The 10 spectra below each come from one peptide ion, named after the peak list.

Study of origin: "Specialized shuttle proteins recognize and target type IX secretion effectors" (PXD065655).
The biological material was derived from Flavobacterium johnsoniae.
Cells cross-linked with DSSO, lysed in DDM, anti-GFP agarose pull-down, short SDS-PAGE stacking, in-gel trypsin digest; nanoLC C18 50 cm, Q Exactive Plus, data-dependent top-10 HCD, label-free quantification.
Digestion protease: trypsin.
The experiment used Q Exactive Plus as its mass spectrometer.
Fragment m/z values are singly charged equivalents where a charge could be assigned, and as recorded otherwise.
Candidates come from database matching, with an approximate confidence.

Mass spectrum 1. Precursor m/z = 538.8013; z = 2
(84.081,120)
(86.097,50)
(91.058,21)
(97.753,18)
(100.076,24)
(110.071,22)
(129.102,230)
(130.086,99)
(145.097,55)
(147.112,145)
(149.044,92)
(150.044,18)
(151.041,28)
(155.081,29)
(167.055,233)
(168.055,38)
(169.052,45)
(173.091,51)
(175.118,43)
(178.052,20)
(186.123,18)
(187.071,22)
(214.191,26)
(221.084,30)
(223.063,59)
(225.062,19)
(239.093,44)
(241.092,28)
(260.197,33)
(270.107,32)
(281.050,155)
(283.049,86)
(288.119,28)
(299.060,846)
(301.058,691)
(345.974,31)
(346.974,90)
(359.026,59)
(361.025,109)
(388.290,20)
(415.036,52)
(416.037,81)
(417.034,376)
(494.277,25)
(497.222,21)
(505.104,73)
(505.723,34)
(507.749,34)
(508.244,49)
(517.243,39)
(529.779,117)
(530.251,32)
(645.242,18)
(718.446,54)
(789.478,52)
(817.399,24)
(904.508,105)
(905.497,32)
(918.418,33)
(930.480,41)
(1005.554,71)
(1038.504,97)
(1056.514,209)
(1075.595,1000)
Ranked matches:
  ATDASKDKIK | 0.90
Mass error: +0.7 ppm
Ions assigned: Imm-K-NH3 = 84.081, Imm-L/I = 86.097, y1-H2O = 129.102, y1-NH3 = 130.086, a2 = 145.097, y1 = 147.112, b2-H2O = 155.081, b2 = 173.091, y2 = 260.197, b3-H2O = 270.107, b3 = 288.119, y3 = 388.290, y9-H2O^2+ = 494.277, y6 = 718.446, y7 = 789.478, b8 = 817.399, y8 = 904.508, b9 = 930.480, y9 = 1005.554

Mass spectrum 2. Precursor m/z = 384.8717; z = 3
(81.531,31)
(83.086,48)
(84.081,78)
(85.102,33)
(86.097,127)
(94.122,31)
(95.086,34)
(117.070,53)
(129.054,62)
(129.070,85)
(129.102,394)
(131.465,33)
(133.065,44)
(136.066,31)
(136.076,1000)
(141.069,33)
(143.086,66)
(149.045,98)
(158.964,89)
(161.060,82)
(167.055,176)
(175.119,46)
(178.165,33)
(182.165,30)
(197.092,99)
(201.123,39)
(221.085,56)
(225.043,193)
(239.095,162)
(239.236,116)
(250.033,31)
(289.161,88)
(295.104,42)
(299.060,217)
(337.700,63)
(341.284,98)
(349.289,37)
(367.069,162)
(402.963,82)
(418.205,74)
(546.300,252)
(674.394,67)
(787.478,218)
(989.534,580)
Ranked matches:
  YSDLKKENR | 0.99
Mass error: -0.2 ppm
Ions assigned: Imm-K-NH3 = 84.081, Imm-L/I = 86.097, Imm-Y = 136.076, y1 = 175.119, y2 = 289.161, y5^2+ = 337.700, y3 = 418.205, y4 = 546.300, y5 = 674.394, y6 = 787.478, y8 = 989.534

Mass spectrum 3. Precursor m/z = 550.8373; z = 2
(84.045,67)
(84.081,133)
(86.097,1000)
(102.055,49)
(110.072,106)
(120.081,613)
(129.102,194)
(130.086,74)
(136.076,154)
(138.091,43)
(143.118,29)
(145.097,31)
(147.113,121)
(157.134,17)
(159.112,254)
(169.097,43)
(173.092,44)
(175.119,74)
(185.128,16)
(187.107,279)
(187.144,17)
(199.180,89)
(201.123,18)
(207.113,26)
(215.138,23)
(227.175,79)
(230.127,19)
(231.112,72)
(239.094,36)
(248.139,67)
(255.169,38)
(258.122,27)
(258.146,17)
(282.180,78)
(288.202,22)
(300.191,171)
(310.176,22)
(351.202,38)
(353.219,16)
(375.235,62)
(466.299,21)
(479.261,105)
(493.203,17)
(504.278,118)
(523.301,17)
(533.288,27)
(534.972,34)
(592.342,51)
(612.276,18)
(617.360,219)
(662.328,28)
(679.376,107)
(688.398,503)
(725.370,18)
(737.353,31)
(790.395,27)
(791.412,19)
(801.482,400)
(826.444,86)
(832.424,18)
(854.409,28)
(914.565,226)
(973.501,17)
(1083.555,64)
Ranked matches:
  SVILAIESLR | 0.99
Mass error: -0.1 ppm
Ions assigned: Imm-E-H2O = 84.045, Imm-L/I = 86.097, Imm-E = 102.055, internal LA-CO = 157.134, a2 = 159.112, b2-H2O = 169.097, y1 = 175.119, internal LA = 185.128, b2 = 187.107, internal IL-CO = 199.180, internal SL = 201.123, internal IL = 227.175, b3-H2O = 282.180, y2 = 288.202, b3 = 300.191, y3 = 375.235, b5-H2O = 466.299, y4 = 504.278, y5 = 617.360, y6 = 688.398, y7 = 801.482, y8 = 914.565

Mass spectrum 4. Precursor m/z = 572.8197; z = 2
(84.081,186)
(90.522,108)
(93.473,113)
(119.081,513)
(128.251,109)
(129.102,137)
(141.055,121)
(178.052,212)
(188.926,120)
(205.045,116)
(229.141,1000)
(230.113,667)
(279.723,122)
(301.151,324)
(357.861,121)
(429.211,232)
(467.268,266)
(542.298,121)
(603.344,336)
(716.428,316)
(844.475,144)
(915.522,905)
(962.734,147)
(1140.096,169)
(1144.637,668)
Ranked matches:
  TQAQLAADKAK | 0.90
Mass error: +0.1 ppm
Ions assigned: Imm-K-NH3 = 84.081, y1-H2O = 129.102, b2 = 230.113, b3 = 301.151, b4 = 429.211, b5 = 542.298, y6 = 603.344, y7 = 716.428, y8 = 844.475, y9 = 915.522

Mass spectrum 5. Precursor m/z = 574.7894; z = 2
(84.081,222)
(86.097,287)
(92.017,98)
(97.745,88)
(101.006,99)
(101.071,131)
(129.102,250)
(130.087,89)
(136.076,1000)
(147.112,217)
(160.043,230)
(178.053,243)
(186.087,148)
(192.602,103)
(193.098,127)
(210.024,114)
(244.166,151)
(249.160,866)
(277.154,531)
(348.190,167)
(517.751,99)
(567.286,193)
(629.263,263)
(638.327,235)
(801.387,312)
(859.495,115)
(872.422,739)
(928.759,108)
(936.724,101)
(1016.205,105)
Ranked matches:
  YLAYAEGHPK | 0.99
Mass error: -1.7 ppm
Ions assigned: Imm-K-NH3 = 84.081, Imm-L/I = 86.097, y1-H2O = 129.102, y1-NH3 = 130.087, Imm-Y = 136.076, y1 = 147.112, y2 = 244.166, a2 = 249.160, b2 = 277.154, b3 = 348.190, y5 = 567.286, y6 = 638.327, y7 = 801.387, y8 = 872.422

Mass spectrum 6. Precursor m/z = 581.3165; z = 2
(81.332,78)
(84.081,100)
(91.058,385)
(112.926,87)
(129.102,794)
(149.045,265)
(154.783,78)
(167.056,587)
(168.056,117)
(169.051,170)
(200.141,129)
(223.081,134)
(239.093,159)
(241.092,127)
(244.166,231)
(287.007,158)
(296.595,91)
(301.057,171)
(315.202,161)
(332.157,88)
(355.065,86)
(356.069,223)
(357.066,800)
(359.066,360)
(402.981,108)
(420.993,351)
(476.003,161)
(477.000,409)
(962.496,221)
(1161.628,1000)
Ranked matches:
  AKEQFKDAPK | 0.90
Mass error: -0.5 ppm
Ions assigned: Imm-K-NH3 = 84.081, y1-H2O = 129.102, b2 = 200.141, y2 = 244.166, y3 = 315.202, y8 = 962.496, parent = 1161.628

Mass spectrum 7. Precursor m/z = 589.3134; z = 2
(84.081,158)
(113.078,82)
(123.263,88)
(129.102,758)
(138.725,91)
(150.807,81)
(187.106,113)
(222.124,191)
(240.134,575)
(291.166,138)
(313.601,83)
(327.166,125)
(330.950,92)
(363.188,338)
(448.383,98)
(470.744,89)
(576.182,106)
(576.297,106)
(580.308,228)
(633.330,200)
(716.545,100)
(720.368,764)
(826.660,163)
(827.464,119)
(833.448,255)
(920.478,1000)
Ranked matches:
  EKSISGSNTVR | 0.90
Mass error: +2.0 ppm
Ions assigned: Imm-K-NH3 = 84.081, b2-H2O = 240.134, b3-H2O = 327.166, parent-H2O^2+ = 580.308, y6 = 633.330, y7 = 720.368, y8 = 833.448, y9 = 920.478

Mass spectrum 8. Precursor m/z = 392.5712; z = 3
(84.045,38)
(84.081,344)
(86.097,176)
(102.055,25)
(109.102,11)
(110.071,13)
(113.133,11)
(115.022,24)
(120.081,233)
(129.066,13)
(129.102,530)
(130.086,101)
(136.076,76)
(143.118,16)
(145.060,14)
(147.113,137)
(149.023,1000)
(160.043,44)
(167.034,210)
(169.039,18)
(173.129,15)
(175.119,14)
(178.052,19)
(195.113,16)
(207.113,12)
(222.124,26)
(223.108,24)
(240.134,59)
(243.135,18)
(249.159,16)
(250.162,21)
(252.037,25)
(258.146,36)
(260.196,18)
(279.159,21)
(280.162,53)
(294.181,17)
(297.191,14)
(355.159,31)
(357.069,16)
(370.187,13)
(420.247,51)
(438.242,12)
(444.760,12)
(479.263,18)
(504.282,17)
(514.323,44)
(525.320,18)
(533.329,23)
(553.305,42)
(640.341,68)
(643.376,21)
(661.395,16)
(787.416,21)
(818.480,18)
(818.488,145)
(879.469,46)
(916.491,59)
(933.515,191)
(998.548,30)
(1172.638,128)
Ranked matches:
  KSVVTGAISSVK | 0.90
Mass error: -0.3 ppm
Ions assigned: Imm-K-NH3 = 84.081, Imm-L/I = 86.097, y1-H2O = 129.102, y1-NH3 = 130.086, y1 = 147.113, b5-H2O^2+ = 249.159, b3-H2O = 297.191, y4 = 420.247, y5 = 533.329, b7 = 643.376, y7 = 661.395

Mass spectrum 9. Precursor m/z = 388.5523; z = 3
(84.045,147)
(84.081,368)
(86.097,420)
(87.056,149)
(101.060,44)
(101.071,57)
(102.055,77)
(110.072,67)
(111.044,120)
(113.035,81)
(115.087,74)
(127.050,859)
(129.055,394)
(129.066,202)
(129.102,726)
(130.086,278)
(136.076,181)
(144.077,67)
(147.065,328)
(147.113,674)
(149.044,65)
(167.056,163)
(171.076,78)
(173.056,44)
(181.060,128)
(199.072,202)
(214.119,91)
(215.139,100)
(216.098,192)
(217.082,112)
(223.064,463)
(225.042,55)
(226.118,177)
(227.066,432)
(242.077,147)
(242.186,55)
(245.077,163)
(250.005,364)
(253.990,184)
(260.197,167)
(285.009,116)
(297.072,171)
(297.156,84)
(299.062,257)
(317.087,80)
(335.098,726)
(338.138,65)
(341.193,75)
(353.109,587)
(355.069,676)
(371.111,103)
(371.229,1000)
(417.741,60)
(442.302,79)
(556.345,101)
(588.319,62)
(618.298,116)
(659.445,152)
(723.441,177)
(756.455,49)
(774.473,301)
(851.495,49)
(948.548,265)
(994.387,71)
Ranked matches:
  TNPQAYTIKK | 0.85
Mass error: +0.4 ppm
Ions assigned: Imm-Q-NH3 = 84.045, Imm-K-NH3 = 84.081, Imm-L/I = 86.097, Imm-N = 87.056, Imm-Q = 101.071, y1-H2O = 129.102, y1-NH3 = 130.086, Imm-Y = 136.076, y1 = 147.113, b2-NH3 = 199.072, b2 = 216.098, y7-NH3^2+ = 417.741, y6 = 723.441, y7 = 851.495, y8 = 948.548

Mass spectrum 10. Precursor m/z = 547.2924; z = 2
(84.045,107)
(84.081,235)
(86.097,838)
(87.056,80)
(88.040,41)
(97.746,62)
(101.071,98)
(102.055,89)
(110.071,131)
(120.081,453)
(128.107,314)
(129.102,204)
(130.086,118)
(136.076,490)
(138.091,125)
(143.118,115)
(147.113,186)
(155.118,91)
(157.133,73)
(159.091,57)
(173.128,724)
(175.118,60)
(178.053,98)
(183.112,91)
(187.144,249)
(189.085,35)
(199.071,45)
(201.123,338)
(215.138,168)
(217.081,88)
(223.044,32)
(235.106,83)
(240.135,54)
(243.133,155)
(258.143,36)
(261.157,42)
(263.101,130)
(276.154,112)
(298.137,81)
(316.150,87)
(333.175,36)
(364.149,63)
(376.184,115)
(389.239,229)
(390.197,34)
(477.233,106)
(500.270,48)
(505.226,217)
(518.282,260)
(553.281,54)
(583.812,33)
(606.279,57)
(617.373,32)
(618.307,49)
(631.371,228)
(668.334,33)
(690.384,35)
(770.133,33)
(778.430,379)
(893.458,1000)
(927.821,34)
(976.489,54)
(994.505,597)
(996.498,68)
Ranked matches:
  VTDFIELEK | 0.99
Mass error: -0.0 ppm
Ions assigned: Imm-E-H2O = 84.045, Imm-K-NH3 = 84.081, Imm-L/I = 86.097, Imm-D = 88.040, Imm-E = 102.055, Imm-F = 120.081, y1-H2O = 129.102, y1-NH3 = 130.086, y1 = 147.113, a2 = 173.128, b2-H2O = 183.112, internal TD-CO = 189.085, internal TD-H2O = 199.071, b2 = 201.123, internal IE-CO = 215.138, internal TD = 217.081, internal DF-CO = 235.106, internal IE = 243.133, y2-H2O = 258.143, internal FI = 261.157, internal DF = 263.101, y2 = 276.154, b3-H2O = 298.137, b3 = 316.150, internal TDF = 364.149, internal DFI = 376.184, y3 = 389.239, internal TDFI = 477.233, y4-H2O = 500.270, internal DFIE = 505.226, y4 = 518.282, y5 = 631.371, y6 = 778.430, y7 = 893.458, y8-H2O = 976.489, y8 = 994.505